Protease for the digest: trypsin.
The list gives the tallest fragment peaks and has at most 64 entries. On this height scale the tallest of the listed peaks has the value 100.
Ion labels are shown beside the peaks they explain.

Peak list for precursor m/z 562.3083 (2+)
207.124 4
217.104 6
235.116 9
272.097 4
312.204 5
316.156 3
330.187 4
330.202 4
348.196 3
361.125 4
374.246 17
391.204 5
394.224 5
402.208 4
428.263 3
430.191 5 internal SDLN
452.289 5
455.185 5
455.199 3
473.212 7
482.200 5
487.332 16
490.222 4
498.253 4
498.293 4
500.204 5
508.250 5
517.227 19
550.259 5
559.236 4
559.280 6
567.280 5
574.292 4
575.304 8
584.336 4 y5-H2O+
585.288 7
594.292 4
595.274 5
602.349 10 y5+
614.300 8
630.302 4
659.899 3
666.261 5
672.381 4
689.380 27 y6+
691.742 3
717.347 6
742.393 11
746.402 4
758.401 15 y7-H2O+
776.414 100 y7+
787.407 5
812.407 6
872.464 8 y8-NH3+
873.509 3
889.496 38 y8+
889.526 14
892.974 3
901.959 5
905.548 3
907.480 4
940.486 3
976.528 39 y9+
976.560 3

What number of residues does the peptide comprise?
Peptide length = 10 residues.

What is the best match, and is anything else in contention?
* FSISSDLNLK | 0.99

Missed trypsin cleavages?
It has none.

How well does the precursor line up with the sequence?
m/z calculated: 562.3033. Resulting error: +8.9 ppm.